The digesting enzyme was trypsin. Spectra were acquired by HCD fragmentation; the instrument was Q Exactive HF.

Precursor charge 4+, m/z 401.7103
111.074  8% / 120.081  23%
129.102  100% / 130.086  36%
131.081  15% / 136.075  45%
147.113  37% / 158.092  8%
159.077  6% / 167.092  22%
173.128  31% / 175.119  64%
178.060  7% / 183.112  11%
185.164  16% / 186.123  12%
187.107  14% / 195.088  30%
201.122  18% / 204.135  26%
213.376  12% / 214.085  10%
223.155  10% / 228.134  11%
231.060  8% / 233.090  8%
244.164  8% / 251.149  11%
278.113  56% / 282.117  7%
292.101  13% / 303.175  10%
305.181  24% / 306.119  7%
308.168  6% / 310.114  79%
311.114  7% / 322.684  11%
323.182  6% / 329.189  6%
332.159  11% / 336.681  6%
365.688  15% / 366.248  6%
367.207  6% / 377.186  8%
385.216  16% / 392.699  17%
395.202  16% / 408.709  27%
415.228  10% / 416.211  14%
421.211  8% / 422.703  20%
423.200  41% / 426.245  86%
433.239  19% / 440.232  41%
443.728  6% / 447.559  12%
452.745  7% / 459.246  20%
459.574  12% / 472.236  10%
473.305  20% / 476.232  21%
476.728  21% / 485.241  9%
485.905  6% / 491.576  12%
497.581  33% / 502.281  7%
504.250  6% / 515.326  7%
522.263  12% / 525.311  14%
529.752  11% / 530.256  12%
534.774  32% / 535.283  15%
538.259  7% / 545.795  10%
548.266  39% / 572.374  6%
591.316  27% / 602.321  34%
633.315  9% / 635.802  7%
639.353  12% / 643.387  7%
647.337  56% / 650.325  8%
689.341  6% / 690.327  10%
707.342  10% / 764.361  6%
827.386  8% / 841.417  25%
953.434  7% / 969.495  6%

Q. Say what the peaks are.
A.
| m/z | ion |
|---|---|
| 129.102 | y1-H2O |
| 130.086 | y1-NH3 |
| 147.113 | y1 |
| 186.123 | y2-H2O |
| 187.107 | y2-NH3 |
| 201.122 | a2 |
| 204.135 | y2 |
| 305.181 | y3 |
| 310.114 | internal DGH |
| 392.699 | y7++ |
| 395.202 | a4 |
| 415.228 | y4-H2O |
| 416.211 | y4-NH3 |
| 421.211 | y8++ |
| 423.200 | b4 |
| 433.239 | y4 |
| 440.232 | y12+++ |
| 476.232 | y9-H2O++ |
| 476.728 | y9-NH3++ |
| 485.241 | y9++ |
| 497.581 | y14+++ |
| 530.256 | y5-H2O |
| 534.774 | y10++ |
| 548.266 | y5 |
| 591.316 | y11++ |
| 647.337 | y6 |
| 650.325 | b12++ |
| 841.417 | y8 |

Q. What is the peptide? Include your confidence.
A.
- LDGHIVQGHVDQTGK, probability 0.99

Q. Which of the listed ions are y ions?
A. y1, y2, y3, y4, y5, y6, y7, y8, y9, y10, y11, y12 and y14.

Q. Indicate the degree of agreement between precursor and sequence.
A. m/z (calc) = 401.7101; error = +0.4 ppm.

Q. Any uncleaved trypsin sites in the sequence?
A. It has none.

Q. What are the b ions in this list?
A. b4 and b12.